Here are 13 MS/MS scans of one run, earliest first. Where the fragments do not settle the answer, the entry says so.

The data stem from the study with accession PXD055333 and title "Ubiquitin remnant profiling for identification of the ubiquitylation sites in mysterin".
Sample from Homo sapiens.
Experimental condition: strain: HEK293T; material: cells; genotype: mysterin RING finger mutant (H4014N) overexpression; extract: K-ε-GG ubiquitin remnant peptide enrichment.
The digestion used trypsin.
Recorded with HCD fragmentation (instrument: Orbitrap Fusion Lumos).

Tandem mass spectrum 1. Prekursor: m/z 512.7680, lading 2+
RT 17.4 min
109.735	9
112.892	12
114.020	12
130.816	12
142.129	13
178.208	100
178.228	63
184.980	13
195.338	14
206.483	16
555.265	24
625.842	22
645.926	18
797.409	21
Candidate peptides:
- NLK[GG]EGGHR (80%)
Identified fragments: 555.265 [y5], 797.409 [y6]

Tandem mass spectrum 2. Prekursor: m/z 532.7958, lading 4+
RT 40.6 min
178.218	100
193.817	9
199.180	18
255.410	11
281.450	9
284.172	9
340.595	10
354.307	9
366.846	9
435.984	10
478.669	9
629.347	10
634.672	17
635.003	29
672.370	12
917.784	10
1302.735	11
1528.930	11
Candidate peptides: no confident match

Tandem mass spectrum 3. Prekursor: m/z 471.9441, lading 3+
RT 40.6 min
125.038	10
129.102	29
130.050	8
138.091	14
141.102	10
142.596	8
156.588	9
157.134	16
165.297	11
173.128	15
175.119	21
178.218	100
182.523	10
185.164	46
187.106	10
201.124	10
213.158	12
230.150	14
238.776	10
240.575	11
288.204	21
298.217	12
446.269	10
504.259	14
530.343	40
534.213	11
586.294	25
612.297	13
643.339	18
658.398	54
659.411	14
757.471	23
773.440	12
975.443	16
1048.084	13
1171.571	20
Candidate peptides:
- KASVEQLQK[GG]IR (95%)
Calculated monoisotopic mass: 1412.8100 Da
From protein: Peptide-N(4)-(N-acetyl-beta-glucosaminyl)asparagine amidase (NGLY1, Q96IV0)
Taxon: Homo sapiens
Identified fragments: 175.119 [y1], 288.204 [y2], 530.343 [y3], 643.339 [b6], 658.398 [y4]

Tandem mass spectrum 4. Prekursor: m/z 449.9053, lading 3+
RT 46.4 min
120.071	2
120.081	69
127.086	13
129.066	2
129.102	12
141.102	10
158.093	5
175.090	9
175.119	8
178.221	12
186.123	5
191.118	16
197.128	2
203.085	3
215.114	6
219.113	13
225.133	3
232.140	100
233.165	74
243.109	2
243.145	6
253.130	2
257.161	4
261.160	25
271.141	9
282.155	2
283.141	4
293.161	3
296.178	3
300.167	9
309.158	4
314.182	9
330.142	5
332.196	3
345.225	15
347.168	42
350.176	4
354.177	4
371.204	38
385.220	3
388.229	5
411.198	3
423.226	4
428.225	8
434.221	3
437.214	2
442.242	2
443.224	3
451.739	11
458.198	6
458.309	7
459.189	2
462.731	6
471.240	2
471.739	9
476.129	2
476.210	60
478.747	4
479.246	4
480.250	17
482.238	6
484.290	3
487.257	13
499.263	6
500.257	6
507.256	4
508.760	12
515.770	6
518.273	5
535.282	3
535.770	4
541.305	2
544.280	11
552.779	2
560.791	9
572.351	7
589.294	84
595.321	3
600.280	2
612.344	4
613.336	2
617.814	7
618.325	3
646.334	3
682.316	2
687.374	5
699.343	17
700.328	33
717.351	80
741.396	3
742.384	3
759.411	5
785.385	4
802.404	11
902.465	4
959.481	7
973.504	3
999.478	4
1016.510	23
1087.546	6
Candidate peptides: unassigned

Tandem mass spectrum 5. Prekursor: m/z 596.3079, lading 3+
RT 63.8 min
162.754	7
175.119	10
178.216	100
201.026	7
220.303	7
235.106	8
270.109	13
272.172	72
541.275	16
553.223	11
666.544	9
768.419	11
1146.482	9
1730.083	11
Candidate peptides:
- QGDSSLVFGIK[GG]PGDPR (60%)
Identified fragments: 175.119 [y1], 270.109 [internal-PGD], 272.172 [y2], 541.275 [y5]

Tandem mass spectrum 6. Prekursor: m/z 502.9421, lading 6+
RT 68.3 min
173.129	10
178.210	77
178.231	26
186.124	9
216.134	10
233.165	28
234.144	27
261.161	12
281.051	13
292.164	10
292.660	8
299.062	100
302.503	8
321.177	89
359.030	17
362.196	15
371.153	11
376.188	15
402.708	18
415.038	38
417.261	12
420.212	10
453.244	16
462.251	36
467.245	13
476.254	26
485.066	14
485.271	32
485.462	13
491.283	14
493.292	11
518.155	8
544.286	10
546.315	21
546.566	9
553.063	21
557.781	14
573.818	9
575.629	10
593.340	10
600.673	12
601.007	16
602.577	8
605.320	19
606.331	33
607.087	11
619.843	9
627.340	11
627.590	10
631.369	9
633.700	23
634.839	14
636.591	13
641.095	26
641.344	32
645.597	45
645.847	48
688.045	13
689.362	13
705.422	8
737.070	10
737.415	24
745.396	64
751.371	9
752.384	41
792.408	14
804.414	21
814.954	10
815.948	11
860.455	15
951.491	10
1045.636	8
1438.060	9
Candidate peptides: unidentified

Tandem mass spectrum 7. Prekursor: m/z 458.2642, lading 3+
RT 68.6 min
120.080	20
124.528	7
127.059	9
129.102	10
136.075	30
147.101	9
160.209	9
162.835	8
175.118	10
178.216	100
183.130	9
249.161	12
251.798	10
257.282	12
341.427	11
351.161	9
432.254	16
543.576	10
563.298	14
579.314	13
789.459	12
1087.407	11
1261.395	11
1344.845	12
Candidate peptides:
- MPLK[GG]PIFLSGR (85%)
Calculated monoisotopic mass: 1371.7697 Da
From protein: Brefeldin A-inhibited guanine nucleotide-exchange protein 3 (ARFGEF3, Q5TH69)
Taxon: Homo sapiens
Identified fragments: 120.080 [imm F], 175.118 [y1], 432.254 [y4], 579.314 [y5], 789.459 [y7]

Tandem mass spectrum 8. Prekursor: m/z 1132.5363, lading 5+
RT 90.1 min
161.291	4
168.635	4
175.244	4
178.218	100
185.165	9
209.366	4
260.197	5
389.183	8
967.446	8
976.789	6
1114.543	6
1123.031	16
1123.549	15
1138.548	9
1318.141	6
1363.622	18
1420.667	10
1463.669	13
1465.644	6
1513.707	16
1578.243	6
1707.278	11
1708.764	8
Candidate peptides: none found

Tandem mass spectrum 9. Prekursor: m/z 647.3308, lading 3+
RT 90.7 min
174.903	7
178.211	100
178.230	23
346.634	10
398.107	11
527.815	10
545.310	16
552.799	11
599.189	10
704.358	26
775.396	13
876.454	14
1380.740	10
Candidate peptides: unassigned

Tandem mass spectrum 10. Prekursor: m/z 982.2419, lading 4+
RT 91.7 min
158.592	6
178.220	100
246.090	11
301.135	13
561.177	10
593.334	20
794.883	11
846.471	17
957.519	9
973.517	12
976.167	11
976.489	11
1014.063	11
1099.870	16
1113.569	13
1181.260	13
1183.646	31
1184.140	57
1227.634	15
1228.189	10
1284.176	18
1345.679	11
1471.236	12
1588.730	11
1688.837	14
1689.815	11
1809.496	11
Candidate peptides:
- LKQLC[Carbamidomethyl]VNEPFEETEEKWLSSLENTRWLEYVR (55%)
Identified fragments: 794.883 [b13²⁺], 976.489 [y15²⁺], 1345.679 [b22²⁺], 1471.236 [y23²⁺]

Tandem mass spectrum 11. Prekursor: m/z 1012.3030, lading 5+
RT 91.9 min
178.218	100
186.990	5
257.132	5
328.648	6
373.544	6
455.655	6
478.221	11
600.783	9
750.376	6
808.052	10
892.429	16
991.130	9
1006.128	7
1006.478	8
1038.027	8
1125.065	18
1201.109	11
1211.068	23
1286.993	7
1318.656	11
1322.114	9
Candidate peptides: unidentified

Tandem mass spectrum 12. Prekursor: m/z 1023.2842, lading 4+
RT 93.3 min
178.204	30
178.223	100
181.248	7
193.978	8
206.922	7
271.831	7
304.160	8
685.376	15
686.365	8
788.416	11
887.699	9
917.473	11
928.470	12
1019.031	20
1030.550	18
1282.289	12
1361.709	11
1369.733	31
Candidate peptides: unidentified

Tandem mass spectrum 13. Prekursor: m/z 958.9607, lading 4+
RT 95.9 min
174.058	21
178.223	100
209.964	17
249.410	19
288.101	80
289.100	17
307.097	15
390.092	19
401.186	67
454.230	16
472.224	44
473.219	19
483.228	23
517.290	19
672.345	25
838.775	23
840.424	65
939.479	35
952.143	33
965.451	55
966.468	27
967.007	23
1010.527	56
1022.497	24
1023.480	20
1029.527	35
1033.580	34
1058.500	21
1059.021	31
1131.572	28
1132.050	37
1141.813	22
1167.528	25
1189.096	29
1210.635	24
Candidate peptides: unknown